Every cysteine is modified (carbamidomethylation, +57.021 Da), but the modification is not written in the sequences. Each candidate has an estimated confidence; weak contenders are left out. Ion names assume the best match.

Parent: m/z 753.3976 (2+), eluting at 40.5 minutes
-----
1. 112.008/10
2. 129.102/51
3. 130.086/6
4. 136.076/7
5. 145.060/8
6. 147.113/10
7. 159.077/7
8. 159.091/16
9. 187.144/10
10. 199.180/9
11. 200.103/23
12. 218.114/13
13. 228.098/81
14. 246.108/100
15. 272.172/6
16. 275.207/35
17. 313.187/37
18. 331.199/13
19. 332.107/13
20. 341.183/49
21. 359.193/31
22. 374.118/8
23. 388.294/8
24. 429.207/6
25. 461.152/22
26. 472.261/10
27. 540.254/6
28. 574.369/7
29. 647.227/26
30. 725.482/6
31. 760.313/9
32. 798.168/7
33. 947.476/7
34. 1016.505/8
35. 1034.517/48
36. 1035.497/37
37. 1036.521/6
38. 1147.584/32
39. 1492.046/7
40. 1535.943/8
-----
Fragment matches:
147.113,y1 +K
275.207,y2 +K
388.294,y3 +I
574.369,y4 +W
947.476,y7 +DEE
1034.517,y8 +S
1147.584,y9 +I
145.060,b2 +SG
246.108,b3 +T
359.193,b4 +L
129.102,y1-H2O
130.086,y1-NH3
1016.505,y8-H2O
228.098,b3-H2O
341.183,b4-H2O
218.114,a3
331.199,a4
159.077,int GT
332.107,int SDE
374.118,int DEE
461.152,int SDEE
159.091,immonium W
Putative IDs:
1. SGTLISDEEWIKK - 0.99
Formula: C67H108N16O23
Mass error: +2.2 ppm
Backbone bonds with an ion: 9 of 12
Precursor neutral mass: 1504.781 Da
Order not fixed by the main ion series: S1-G2, D7-E9

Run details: Sample conditions: organism: Treponema pedis; material: cell pellet. For digestion, trypsin was used. Spectra were acquired on Q Exactive.